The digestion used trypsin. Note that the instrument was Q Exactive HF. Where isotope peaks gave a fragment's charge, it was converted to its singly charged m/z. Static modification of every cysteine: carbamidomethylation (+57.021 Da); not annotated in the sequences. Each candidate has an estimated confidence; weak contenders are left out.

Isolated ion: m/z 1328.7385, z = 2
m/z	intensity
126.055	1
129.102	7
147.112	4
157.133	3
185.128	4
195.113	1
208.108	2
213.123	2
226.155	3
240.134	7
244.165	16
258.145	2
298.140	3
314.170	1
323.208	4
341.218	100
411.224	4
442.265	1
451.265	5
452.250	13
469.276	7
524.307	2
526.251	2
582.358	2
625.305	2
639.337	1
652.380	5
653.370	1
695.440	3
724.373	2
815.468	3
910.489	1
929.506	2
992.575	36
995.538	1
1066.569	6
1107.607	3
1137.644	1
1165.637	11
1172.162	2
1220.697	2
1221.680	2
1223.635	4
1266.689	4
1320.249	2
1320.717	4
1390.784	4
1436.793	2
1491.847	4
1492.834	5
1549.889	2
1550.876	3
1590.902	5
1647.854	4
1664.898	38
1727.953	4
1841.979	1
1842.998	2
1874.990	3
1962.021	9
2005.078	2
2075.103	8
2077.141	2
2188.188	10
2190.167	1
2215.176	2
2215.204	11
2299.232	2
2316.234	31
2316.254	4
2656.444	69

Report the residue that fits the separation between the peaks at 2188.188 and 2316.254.
Observed difference: 128.066. Matching residue: glutamine (Q). Residue mass: 128.059.

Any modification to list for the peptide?
The answer is no.

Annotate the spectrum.
- y1, 147.112
- y2, 244.165
- y3, 341.218
- y4, 469.276
- y5, 582.358
- y6, 695.440
- y9, 992.575
- y10, 1107.607
- y11, 1220.697
- y13, 1390.784
- y14, 1491.847
- y15, 1590.902
- y16, 1727.953
- y17, 1841.979
- y18, 2005.078
- y20, 2215.204
- y21++, 1172.162
- b2, 185.128
- b3, 314.170
- b4, 442.265
- b7, 815.468
- b8, 929.506
- b9, 1066.569
- b10, 1165.637
- b11, 1266.689
- b13, 1436.793
- b14, 1549.889
- b15, 1664.898
- b18, 1962.021
- b19, 2075.103
- b20, 2188.188
- b21, 2316.254
- y1-H2O, 129.102
- y2-H2O, 226.155
- y3-H2O, 323.208
- y4-H2O, 451.265
- y4-NH3, 452.250
- b15-NH3, 1647.854
- b21-NH3, 2299.232
- a2, 157.133
- a10, 1137.644
- prec-NH3++, 1320.249
- PP internal, 195.113
- EK-H2O internal, 240.134
- EK internal, 258.145
- PAE internal, 298.140
- PAEL internal, 411.224
- PAELI internal, 524.307
- PIYNH internal, 625.305
- PIYNHV internal, 724.373

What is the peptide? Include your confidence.
AIEKPIYNHVTGLLDPAELIQPPK
Chance of being right: 99%

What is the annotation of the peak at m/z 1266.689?
m/z 1266.689 corresponds to b11, i.e. the first 11 residues (AIEKPIYNHVT), charge 1+.

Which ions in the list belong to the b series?
b2, b3, b4, b7, b8, b9, b10, b11, b13, b14, b15, b18, b19, b20 and b21.

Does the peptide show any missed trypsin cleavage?
No.

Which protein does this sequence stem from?
Phosphoribulokinase (LOC100837995, I1ICV8), residues 150 to 173.